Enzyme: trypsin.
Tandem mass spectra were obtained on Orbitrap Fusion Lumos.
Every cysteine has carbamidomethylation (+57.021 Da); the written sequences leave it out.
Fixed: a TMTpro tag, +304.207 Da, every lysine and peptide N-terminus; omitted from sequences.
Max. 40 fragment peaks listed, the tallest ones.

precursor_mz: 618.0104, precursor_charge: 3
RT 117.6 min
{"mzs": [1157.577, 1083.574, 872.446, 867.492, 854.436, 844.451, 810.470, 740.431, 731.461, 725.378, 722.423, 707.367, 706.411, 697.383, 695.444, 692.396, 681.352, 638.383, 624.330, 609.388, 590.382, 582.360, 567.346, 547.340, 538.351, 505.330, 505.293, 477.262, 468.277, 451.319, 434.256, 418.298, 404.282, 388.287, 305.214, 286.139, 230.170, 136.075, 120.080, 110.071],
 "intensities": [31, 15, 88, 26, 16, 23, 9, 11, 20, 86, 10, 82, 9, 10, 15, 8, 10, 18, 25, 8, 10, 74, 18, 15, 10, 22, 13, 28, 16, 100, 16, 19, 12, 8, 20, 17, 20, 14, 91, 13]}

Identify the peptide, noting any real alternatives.
GDFTFIGDLMK (99%)

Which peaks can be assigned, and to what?
120.08: immonium F | 286.14: int(IGD) | 305.21: intact tag | 451.32: y1 | 477.26: b2 | 582.36: y2 | 624.33: b3 | 695.44: y3 | 697.38: a4 | 707.37: b4-H2O | 725.38: b4 | 810.47: y4 | 844.45: a5 | 854.44: b5-H2O | 867.49: y5 | 872.45: b5 | 1157.58: b8

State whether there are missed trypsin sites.
None present.

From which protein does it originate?
Non-SMC condensin I complex, subunit G (Ncapg, E9PWG6), residues 387 to 397.

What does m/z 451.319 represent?
m/z 451.319 = y1; the last residue (K), charge 1+.

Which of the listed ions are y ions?
y1, y2, y3, y4 and y5.